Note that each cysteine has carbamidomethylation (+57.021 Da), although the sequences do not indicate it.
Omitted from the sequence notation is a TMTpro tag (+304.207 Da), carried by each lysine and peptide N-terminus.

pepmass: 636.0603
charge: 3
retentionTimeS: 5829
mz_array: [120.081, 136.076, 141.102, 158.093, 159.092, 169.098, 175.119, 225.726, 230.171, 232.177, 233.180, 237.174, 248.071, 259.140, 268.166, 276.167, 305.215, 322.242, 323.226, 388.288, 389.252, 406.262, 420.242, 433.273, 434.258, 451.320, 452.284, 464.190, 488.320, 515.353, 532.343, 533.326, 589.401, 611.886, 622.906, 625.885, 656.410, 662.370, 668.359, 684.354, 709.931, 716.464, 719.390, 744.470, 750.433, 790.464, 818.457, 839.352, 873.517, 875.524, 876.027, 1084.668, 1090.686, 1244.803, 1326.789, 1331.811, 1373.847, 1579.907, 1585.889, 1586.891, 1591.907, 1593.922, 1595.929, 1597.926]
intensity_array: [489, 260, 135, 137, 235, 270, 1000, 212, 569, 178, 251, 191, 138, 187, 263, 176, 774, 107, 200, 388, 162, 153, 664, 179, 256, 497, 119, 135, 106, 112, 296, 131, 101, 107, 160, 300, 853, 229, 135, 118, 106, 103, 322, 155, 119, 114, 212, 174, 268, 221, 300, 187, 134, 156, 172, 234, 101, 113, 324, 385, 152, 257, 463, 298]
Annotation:
158.093  y1-NH3
175.119  y1
259.140  y2-NH3
268.166  PAV internal
276.167  y2
305.215  whole tag
389.252  y3
420.242  b1
488.320  y4
533.326  b2
589.401  GVK internal
622.906  y9^2
625.885  b6^2
656.410  y6
662.370  b3
709.931  b8^2
719.390  b4
790.464  a5
818.457  b5
1244.803  y9
1373.847  y10
Peptide candidates:
- DLEGVKPAVLTR, 0.99
Formula: C73[13C]14H150N18[15N]4O24
Calculated monoisotopic mass: 1905.1544 Da
Error: +2.4 ppm
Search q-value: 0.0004
Precursor neutral mass: 1905.159 Da

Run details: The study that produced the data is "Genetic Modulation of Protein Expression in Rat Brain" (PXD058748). The sample comes from Rattus norvegicus. Experimental condition: material: whole brain. The proteins underwent trypsin digestion. Mass spectrometer: Orbitrap Fusion. Fragmentation method: HCD.